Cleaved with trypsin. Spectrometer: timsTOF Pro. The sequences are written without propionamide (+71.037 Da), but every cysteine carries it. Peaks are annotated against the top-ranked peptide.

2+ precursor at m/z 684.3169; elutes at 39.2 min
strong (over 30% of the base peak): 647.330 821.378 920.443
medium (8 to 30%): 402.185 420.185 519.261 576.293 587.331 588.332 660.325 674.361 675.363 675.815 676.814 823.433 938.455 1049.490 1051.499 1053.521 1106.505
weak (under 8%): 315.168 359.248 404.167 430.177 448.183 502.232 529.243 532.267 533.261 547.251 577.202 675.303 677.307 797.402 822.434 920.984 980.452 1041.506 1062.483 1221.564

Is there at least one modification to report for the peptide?
No reportable modification.

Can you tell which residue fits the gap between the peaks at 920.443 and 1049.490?
The gap amounts to 129.047; the matching residue is glutamate (E) at residue mass 129.043.

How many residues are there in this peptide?
12 residues.

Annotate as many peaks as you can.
[(576.293, "y4"), (647.330, "y5 +A"), (821.378, "y6 +C"), (920.443, "y7 +V"), (1049.490, "y8 +E"), (1106.505, "y9 +G"), (448.183, "b5"), (547.251, "b6 +V"), (430.177, "b5-18"), (529.243, "b6-18"), (420.185, "a5"), (675.303, "precursor-18^2")]

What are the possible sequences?
GGFGEVCACQVR (secure)

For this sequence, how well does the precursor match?
From the calculated m/z, 684.3134, an error of +5.2 ppm follows.

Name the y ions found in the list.
y4, y5, y6, y7, y8 and y9.